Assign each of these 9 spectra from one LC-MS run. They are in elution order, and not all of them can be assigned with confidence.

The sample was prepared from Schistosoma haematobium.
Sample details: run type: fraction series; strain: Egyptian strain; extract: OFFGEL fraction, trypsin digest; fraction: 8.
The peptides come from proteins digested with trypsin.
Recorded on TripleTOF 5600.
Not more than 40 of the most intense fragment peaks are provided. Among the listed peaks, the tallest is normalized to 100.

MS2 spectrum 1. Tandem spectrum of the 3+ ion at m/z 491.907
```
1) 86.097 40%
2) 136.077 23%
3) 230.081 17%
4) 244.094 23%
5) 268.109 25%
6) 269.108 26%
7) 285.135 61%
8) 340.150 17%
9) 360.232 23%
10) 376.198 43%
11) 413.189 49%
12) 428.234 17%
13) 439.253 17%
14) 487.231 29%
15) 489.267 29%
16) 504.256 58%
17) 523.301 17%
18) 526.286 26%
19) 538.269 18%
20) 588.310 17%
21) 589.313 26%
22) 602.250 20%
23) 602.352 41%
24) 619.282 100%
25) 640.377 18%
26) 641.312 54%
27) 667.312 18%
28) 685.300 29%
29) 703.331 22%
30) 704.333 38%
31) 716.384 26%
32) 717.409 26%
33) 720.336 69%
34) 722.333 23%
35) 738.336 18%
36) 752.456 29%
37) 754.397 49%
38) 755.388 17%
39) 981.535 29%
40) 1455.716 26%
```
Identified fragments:
376.198  y3 +NSR
504.256  y4 +Q
619.282  y5 +D
720.336  y6 +T
285.135  b2 +FH
526.286  b4 +QL
641.312  b5 +D
754.397  b6 +I
487.231  y4-NH3
602.250  y5-NH3
244.094  internal DQ
86.097  imm(L/I)
Sequence: FHQLDITDQNSR [secure, 99%]
Modifications: none | Theoretical neutral mass: 1472.7008 Da

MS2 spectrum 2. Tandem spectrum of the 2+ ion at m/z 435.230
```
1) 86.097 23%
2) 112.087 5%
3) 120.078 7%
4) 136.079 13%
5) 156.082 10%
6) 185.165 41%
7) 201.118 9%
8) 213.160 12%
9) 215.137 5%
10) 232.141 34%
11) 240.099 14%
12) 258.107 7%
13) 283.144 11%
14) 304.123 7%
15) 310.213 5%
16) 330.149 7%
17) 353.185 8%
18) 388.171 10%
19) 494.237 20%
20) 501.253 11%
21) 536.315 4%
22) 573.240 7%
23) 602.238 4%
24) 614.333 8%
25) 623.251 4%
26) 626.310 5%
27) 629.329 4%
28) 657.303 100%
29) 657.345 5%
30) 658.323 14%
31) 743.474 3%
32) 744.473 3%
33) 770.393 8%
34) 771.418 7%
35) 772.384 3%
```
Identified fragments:
232.141  y2 +GR
494.237  y4 +FD
657.303  y5 +Y
770.393  y6 +I
213.160  b2 +VI
185.165  a2
86.097  imm(L/I)
112.087  imm(R-NH3)
120.078  imm(F)
136.079  imm(Y)
Sequence: VIYFDGR [probable, 95%]
Modifications: none | Theoretical neutral mass: 868.4443 Da

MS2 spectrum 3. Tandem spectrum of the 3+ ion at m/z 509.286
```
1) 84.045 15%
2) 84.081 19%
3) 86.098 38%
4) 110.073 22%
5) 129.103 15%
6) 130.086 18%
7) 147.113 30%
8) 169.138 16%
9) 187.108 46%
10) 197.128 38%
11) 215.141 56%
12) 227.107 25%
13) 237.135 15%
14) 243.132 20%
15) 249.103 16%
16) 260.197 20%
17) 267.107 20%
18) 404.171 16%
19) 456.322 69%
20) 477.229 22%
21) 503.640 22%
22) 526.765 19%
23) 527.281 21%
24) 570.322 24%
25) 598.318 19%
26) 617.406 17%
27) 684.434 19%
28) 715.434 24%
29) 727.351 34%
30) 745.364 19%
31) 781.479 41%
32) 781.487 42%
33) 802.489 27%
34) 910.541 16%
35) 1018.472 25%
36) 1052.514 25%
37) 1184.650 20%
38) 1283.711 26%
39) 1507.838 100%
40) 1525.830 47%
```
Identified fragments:
147.113  y1 +K
260.197  y2 +I
456.322  y4 +PV
684.434  y6 +EV
781.479  y7 +P
910.541  y8 +E
1184.650  y10 +HH
1283.711  y11 +V
243.132  b2 +EI
745.364  b6
129.103  y1-H2O
130.086  y1-NH3
598.318  b5-H2O
727.351  b6-H2O
477.229  b8-H2O++
1052.514  b9-H2O
526.765  b9-H2O++
215.141  a2
1525.830  precursor
197.128  internal VP
237.135  internal VH
267.107  internal HE
404.171  internal HHE
84.045  imm(E-H2O)
84.081  imm(K-NH3)
86.098  imm(L/I)
110.073  imm(H)
Sequence: EIVHHEPEVPVIK [secure, 99%]
Modifications: none | Theoretical neutral mass: 1524.8300 Da

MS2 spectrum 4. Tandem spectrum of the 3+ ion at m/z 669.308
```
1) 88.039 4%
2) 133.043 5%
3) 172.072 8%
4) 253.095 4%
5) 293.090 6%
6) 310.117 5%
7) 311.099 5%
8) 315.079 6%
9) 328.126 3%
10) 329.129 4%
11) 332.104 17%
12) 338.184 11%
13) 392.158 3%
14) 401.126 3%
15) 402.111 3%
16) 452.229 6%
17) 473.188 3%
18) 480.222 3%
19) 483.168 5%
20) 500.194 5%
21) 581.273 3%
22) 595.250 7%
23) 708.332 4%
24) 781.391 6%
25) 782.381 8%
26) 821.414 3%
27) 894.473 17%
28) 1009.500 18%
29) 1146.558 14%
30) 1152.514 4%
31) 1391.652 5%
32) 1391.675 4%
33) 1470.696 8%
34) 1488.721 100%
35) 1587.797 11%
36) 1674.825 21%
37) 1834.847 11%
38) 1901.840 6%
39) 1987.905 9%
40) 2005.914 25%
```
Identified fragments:
338.184  y2 +YR
452.229  y3 +N
581.273  y4 +E
781.391  y6 +LS
894.473  y7 +L
1009.500  y8 +D
1146.558  y9 +H
1391.652  y12 +SGT
1488.721  y13 +P
1587.797  y14 +V
1674.825  y15 +S
1834.847  y16 +C(+57.02)
172.072  b2 +NG
332.104  b3 +C(+57.02)
1470.696  y13-H2O
315.079  b3-NH3
401.126  b4-H2O
402.111  b4-NH3
500.194  b5-H2O
2005.914  precursor
253.095  internal HD
480.222  internal PSGTH
595.250  internal PSGTHD
88.039  imm(D)
133.043  imm(C(cam))
Sequence: NGC(+57.02)SVPSGTHDLLSENYR [secure, 99%]
Modifications: carbamidomethylation on C3 | Theoretical neutral mass: 2004.8960 Da

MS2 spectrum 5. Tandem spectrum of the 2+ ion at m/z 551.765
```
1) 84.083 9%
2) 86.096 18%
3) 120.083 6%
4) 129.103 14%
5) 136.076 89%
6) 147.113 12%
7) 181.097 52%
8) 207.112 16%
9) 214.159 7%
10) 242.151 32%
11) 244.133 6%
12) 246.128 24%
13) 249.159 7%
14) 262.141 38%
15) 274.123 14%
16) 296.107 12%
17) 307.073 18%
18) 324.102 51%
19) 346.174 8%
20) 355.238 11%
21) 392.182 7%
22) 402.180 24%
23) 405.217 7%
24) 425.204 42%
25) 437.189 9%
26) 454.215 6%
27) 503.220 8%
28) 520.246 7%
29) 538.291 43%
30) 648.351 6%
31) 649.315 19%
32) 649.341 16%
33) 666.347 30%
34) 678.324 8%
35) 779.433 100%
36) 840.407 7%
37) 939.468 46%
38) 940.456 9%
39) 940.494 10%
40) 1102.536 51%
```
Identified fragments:
147.113  y1 +K
262.141  y2 +D
425.204  y3 +Y
538.291  y4 +L
666.347  y5 +Q
779.433  y6 +L
939.468  y7 +C(+57.02)
324.102  b2 +YC(+57.02)
437.189  b3 +L
678.324  b5 +QL
129.103  y1-H2O
244.133  y2-H2O
649.315  y5-NH3
296.107  a2
242.151  internal LQ
246.128  internal C(+57.02)L-CO
274.123  internal C(+57.02)L
392.182  internal LYD
402.180  internal C(+57.02)LQ
405.217  internal QLY
520.246  internal QLYD
86.096  imm(L/I)
136.076  imm(Y)
Sequence: YC(+57.02)LQLYDK [secure, 99%]
Modifications: carbamidomethylation on C2 | Theoretical neutral mass: 1101.5165 Da

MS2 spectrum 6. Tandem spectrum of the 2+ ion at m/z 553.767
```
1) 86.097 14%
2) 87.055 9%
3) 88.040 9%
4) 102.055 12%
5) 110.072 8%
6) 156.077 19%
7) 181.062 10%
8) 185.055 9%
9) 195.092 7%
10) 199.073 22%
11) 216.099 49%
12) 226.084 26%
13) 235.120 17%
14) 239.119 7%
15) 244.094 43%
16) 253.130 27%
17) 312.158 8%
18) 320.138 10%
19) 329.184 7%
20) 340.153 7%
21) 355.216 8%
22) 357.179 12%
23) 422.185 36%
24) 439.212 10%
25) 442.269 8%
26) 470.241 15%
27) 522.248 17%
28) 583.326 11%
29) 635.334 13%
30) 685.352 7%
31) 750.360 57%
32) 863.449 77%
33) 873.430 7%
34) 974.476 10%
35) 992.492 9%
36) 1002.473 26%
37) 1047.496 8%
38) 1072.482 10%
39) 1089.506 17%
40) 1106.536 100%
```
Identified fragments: nothing assigned
Sequence: unidentified

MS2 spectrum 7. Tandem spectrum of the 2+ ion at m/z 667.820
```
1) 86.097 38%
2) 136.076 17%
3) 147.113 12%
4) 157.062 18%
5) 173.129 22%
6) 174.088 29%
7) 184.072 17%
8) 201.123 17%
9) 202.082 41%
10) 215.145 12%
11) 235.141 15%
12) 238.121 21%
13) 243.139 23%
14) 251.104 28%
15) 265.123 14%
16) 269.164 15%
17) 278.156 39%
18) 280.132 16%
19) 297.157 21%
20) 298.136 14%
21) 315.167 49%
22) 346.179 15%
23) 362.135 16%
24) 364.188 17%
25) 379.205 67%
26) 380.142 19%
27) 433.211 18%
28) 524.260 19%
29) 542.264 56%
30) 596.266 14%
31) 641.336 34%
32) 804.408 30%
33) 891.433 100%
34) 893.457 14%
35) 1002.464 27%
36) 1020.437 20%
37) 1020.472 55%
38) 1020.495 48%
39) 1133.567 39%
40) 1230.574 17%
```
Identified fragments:
147.113  y1 +K
278.156  y2 +M
379.205  y3 +T
542.264  y4 +Y
641.336  y5 +V
804.408  y6 +Y
891.433  y7 +S
1020.472  y8 +E
1133.567  y9 +L
202.082  b2 +NS
315.167  b3 +L
524.260  y4-H2O
1002.464  y8-H2O
184.072  b2-H2O
297.157  b3-H2O
298.136  b3-NH3
174.088  a2
173.129  internal SL-CO
201.123  internal SL
251.104  internal SY
346.179  internal VYT-H2O
364.188  internal VYT
86.097  imm(L/I)
136.076  imm(Y)
Sequence: NSLESYVYTMK [secure, 99%]
Modifications: none | Theoretical neutral mass: 1333.6224 Da

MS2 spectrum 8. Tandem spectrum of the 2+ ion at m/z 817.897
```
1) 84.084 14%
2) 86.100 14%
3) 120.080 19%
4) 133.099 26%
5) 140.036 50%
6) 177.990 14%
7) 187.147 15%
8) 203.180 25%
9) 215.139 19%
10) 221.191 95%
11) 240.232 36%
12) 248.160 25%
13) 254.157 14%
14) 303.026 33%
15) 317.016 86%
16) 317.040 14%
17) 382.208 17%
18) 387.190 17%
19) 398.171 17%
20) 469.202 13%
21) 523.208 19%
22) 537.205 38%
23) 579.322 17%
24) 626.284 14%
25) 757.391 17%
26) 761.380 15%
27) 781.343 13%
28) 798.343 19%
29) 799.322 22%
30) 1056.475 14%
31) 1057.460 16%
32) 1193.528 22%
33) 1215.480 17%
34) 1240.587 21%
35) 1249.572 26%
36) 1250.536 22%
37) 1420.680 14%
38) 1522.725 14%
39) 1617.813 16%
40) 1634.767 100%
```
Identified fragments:
248.160  y2 +TK
1056.475  y9
1193.528  y10 +H
1250.536  y11 +G
1420.680  y13 +GL
215.139  b2 +IT
579.322  b6
1240.587  b12
187.147  a2
120.080  imm(F)
Sequence: ITGLGHGTC(+57.02)IDDFTK [probable, 90%]
Modifications: carbamidomethylation on C9 | Theoretical neutral mass: 1633.7770 Da

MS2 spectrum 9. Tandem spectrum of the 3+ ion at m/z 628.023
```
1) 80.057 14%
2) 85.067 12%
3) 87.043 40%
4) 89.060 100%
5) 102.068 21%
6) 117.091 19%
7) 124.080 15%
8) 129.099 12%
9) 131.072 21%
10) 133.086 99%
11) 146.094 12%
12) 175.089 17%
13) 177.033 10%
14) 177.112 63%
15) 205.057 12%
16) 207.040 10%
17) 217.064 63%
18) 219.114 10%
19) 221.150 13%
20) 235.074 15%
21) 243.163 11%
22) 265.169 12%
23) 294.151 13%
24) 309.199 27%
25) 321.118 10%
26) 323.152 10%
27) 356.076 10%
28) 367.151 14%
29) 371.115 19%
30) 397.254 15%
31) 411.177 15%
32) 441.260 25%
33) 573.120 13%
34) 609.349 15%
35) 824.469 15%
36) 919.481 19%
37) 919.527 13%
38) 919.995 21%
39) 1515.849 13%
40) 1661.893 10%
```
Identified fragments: nothing assigned
Sequence: none found